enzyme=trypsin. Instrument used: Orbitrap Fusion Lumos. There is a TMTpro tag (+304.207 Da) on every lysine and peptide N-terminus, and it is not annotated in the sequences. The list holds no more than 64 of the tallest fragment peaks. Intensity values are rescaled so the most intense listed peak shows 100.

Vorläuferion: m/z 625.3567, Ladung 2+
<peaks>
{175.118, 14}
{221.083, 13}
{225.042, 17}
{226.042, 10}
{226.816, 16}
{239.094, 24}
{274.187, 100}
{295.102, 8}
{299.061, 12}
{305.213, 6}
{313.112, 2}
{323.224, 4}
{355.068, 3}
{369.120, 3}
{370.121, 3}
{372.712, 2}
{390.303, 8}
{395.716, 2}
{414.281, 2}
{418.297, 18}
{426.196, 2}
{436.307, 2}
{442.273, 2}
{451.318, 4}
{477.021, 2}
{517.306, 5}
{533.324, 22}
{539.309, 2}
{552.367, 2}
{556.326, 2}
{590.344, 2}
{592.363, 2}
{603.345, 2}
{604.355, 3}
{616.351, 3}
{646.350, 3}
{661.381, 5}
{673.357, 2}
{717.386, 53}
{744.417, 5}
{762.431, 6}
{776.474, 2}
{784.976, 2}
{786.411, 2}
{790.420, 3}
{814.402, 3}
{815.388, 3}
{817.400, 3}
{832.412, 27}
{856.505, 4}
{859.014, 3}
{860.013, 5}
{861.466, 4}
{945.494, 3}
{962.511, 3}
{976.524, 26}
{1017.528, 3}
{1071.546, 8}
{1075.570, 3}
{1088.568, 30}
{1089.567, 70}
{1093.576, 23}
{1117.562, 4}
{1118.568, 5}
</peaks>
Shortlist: {"LGEEGATLR": "confident"}
Mods: only the fixed ones | Calculated monoisotopic mass: 1248.6999 Da | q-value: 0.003 | Observed mass: 1248.699 Da | Residues whose order the peaks leave open: G2-E3
Marked peaks: 832.412 is y8+, 418.297 is b1+, 175.118 is y1+, 390.303 is a1+, 305.213 is whole tag, 762.431 is a5+, 517.306 is y5+, 861.466 is b6+, 814.402 is y8-H2O+, 604.355 is b3+, 646.350 is y6+, 815.388 is y8-NH3+, 616.351 is precursor-H2O++, 962.511 is b7+, 790.420 is b5+, 442.273 is y4-H2O+